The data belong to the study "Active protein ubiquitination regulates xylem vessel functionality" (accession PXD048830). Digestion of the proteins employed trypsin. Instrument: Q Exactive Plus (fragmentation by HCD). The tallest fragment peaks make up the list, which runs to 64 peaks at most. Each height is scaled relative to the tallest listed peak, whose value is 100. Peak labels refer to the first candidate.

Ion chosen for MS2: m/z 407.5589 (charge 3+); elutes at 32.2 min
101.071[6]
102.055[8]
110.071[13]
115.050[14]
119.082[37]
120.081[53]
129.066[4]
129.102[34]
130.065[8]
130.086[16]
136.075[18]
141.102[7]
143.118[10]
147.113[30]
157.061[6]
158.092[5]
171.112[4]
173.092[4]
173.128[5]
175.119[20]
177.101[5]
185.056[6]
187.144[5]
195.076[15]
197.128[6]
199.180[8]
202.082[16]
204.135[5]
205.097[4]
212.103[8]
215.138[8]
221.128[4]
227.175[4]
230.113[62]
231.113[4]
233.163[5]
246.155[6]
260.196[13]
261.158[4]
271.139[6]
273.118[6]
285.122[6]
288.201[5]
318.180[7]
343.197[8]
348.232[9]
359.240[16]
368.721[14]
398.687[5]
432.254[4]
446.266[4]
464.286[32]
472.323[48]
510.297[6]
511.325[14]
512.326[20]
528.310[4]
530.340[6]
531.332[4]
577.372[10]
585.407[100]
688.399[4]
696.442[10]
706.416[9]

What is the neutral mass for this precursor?
Result 1219.655 Da; calc: (m/z − 1.00728) × 3.

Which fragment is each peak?
E immonium = 102.055, F immonium = 120.081, y1-18 = 129.102, y1-17 = 130.086, y1 = 147.113, b2-17 = 185.056, b2 = 202.082, y3(2+) = 204.135, y2 = 260.196, b3 = 273.118, int. IGF = 318.180, y4 = 464.286, y8(2+) = 510.297, y5 = 577.372, y6-18 = 688.399, y6 = 706.416

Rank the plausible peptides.
SNAK(+114.04)EIGFIK - confident

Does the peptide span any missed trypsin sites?
Zero missed sites.

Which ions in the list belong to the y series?
y1, y2, y3, y4, y5, y6 and y8.